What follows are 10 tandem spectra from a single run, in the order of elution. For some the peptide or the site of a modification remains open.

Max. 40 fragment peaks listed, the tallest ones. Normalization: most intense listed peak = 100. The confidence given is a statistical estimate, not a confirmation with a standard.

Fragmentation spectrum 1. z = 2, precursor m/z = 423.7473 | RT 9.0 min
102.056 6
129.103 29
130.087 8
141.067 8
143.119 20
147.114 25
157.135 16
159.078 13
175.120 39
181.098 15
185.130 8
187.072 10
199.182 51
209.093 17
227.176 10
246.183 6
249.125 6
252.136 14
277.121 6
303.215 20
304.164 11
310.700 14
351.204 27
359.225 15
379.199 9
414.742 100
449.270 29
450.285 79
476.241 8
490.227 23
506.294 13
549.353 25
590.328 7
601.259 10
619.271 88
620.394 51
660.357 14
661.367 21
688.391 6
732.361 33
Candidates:
1. EPAVFKR (confident)
Calculated monoisotopic mass: 845.4759 Da | Error: +4.8 ppm | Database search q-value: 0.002 | Organism: Acididesulfobacillus acetoxydans | Order taken from the database: none
Peaks accounted for: 102.056 = a1, 175.120 = y1, 209.093 = b2-H2O, 303.215 = y2, 310.700 = y5²⁺, 359.225 = y6²⁺, 379.199 = b4-H2O, 414.742 = prec-H2O²⁺, 450.285 = y3, 549.353 = y4, 620.394 = y5

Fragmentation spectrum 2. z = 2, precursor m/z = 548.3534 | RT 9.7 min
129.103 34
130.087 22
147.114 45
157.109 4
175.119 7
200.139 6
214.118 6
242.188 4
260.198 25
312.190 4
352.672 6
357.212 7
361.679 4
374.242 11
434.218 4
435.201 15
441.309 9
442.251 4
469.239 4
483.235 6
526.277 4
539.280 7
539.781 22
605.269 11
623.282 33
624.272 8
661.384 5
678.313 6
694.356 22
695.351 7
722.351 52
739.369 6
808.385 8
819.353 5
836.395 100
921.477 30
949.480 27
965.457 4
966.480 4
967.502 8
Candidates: no reliable match
Some peaks fit a peptide that may have been co-isolated: RYDSTVNLK (2+, m/z 548.30): 147.114 = y1, 260.198 = y2, 374.242 = y3, 435.201 = b3, 623.282 = b5, 661.384 = y6, 722.351 = b6, 836.395 = b7, 949.480 = b8

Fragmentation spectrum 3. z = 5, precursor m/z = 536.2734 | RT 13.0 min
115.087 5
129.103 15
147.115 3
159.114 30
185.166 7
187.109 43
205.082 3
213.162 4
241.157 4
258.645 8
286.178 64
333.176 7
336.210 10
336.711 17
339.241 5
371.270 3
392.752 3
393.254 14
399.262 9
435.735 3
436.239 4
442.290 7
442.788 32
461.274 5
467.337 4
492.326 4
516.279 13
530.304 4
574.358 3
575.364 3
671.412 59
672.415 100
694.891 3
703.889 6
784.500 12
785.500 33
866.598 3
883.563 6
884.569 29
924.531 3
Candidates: not identified
Some peaks fit a peptide that may have been co-isolated: SVVLPLKKGE (2+, m/z 535.34): 187.109 = b2, 205.082 = y2, 286.178 = b3, 333.176 = y3, 399.262 = b4, 461.274 = y4, 574.358 = y5, 671.412 = y6, 883.563 = y8

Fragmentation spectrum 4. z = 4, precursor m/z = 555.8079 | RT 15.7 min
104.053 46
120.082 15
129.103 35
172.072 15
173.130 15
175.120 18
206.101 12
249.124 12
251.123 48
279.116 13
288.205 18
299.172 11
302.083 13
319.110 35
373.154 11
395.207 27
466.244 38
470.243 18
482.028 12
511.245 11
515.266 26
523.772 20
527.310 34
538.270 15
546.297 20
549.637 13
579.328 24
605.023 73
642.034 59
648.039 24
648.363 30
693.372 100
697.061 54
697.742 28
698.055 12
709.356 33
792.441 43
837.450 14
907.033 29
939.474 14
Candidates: unassigned
Some peaks fit a peptide that may have been co-isolated: GNM[+15.9949]VNLAGYR (2+, m/z 555.78): 172.072 = b2, 175.120 = y1, 319.110 = b3, 466.244 = y4, 579.328 = y5, 693.372 = y6, 792.441 = y7, 939.474 = y8

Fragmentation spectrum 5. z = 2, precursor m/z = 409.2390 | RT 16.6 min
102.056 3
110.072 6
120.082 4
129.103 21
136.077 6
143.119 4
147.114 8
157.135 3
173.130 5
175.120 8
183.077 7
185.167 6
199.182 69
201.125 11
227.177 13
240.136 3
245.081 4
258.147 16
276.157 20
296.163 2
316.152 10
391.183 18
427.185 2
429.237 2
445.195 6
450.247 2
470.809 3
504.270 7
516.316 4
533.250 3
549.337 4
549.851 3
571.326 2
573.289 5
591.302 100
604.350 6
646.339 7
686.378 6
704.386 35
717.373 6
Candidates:
1. LLSLDEK (confident)
Calculated monoisotopic mass: 816.4593 Da | Error: +5.1 ppm | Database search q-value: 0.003 | Organism: Acididesulfobacillus acetoxydans | Order taken from the database: none
Peaks accounted for: 102.056 = imm. E, 129.103 = y1-H2O, 147.114 = y1, 173.130 = int(LS-CO), 199.182 = a2, 201.125 = int(LS), 227.177 = b2, 245.081 = int(DE), 258.147 = y2-H2O, 276.157 = y2, 316.152 = int(SLD), 391.183 = y3, 429.237 = int(LSLD), 445.195 = int(SLDE), 504.270 = y4, 573.289 = y5-H2O, 591.302 = y5, 686.378 = y6-H2O, 704.386 = y6

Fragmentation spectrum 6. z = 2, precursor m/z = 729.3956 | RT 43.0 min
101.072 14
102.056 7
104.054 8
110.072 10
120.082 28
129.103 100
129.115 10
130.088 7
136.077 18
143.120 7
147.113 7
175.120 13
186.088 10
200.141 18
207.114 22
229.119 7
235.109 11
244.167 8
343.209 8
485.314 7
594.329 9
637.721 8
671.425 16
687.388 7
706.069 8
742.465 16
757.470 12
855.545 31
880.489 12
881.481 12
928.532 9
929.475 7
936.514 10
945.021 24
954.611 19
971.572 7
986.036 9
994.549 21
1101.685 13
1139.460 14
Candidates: no reliable match

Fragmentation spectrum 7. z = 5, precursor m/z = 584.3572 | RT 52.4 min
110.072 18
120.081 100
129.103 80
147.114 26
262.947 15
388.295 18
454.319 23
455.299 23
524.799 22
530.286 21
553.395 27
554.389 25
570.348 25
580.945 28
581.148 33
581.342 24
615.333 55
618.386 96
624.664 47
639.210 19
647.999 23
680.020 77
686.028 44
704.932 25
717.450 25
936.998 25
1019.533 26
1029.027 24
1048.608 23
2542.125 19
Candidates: no confident match

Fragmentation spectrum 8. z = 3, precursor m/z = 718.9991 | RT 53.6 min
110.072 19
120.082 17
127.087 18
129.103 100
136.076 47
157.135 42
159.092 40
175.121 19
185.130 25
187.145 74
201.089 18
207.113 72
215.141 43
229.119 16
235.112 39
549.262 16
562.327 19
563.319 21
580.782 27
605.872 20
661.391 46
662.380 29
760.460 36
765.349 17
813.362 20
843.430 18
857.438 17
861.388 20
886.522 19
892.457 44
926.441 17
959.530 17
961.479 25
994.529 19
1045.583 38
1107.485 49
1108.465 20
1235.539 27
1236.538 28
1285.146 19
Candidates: unidentified

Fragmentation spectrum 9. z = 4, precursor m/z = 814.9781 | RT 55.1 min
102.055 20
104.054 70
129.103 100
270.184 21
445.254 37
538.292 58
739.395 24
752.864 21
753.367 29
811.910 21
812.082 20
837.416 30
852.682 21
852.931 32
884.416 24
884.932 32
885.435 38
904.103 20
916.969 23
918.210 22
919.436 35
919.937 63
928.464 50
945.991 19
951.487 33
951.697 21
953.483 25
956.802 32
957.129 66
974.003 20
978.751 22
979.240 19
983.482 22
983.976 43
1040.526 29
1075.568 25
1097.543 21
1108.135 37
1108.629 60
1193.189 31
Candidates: unassigned

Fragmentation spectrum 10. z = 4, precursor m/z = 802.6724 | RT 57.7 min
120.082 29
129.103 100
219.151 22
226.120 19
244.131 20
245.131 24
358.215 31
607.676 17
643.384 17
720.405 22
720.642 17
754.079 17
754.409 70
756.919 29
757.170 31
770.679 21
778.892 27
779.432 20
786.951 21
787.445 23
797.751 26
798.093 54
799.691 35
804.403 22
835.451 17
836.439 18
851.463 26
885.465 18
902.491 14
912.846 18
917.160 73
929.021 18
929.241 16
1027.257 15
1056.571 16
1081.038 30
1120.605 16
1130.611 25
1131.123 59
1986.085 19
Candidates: none found

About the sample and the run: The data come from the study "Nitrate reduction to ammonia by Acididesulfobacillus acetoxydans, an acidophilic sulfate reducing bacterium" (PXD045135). The material is from Acididesulfobacillus acetoxydans. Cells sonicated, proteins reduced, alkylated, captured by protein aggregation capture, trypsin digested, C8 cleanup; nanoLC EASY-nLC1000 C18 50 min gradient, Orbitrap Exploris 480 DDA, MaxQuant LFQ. Digestion protease: trypsin. MS2 spectra: HCD, acquired on Orbitrap Exploris 480.